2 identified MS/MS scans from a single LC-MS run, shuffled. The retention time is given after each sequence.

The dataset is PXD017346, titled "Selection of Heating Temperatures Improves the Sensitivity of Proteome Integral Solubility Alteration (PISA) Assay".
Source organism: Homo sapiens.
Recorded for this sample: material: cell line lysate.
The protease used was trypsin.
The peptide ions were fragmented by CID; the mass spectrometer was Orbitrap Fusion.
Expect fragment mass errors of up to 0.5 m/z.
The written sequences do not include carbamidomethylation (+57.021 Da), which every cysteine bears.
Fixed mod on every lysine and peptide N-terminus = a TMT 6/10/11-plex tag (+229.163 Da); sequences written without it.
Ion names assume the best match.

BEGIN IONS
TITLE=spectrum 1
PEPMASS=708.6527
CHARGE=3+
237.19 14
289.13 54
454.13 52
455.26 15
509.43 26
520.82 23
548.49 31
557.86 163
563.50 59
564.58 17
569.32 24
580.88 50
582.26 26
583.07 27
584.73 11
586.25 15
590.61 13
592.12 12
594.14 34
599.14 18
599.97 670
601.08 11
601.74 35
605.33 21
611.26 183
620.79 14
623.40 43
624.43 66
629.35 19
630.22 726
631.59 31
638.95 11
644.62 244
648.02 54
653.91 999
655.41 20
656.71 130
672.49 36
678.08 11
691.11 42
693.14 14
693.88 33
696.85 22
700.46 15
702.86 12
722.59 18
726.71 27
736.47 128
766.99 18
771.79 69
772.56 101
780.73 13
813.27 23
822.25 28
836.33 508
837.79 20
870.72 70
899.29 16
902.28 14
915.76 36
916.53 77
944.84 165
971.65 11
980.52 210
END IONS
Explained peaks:
* 454.13 = y(4)
* 582.26 = y(5) +Q
* 813.27 = y(7) +CA
* 509.43 = b(6)²⁺
* 583.07 = b(7)²⁺ +F
* 656.71 = b(8)²⁺ +F
* 736.47 = b(9)²⁺ +C
* 771.79 = b(10)²⁺ +A
* 836.33 = b(11)²⁺ +Q
* 557.86 = b(11)³⁺
* 611.26 = b(12)³⁺ +C
* 944.84 = b(13)²⁺ +G
* 630.22 = b(13)³⁺
* 653.91 = b(14)³⁺ +A
* 455.26 = y(4) isotope
Proposed peptide: TWHPEHFFCAQCGAF, near certain
Elution time: 29.9 minutes

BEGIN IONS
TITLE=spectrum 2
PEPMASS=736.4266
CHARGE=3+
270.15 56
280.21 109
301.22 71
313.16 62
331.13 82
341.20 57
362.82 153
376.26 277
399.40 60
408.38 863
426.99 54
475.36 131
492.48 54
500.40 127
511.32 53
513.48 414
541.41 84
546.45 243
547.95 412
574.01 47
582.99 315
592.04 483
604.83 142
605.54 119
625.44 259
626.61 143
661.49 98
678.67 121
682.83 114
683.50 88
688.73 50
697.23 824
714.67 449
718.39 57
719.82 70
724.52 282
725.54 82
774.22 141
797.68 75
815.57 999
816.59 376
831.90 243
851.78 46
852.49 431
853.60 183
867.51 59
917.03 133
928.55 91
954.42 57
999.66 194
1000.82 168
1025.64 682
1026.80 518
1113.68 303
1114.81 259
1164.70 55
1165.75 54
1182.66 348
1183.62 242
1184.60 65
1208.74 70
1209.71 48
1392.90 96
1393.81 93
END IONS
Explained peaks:
* 376.26 = y(1) +K
* 475.36 = y(2) +V
* 546.45 = y(3) +A
* 661.49 = y(4) +D
* 718.39 = y(5) +G
* 815.57 = y(6) +P
* 408.38 = y(6)²⁺
* 928.55 = y(7) +L
* 1025.64 = y(8) +P
* 513.48 = y(8)²⁺
* 547.95 = y(9)²⁺ +S[Dehydrated]
* 1208.74 = y(10) +N
* 604.83 = y(10)²⁺
* 678.67 = y(11)²⁺ +F
* 954.42 = y(16)²⁺
* 301.22 = b(1) +A
* 511.32 = b(3) +PL
* 625.44 = b(4) +N
* 724.52 = b(5) +V
* 362.82 = b(5)²⁺
* 852.49 = b(6) +Q
* 999.66 = b(7) +F
* 500.40 = b(7)²⁺
* 1113.68 = b(8) +N
* 1182.66 = b(9) +S[Dehydrated]
* 592.04 = b(9)²⁺
* 1392.90 = b(11) +PL
* 697.23 = b(11)²⁺
* 774.22 = b(13)²⁺ +PG
* 831.90 = b(14)²⁺ +D
* 1164.70 = b(9)-H2O
* 582.99 = b(9)-H2O²⁺
* 725.54 = b(5) isotope
* 816.59 = y(6) isotope
* 853.60 = b(6) isotope
* 1026.80 = y(8) isotope
* 1114.81 = b(8) isotope
* 1183.62 = b(9) isotope
* 1209.71 = y(10) isotope
* 1393.81 = b(11) isotope
Proposed peptide: APLNVQFNS[Dehydrated]PLPGDAVK, very likely
Elution time: 40.2 minutes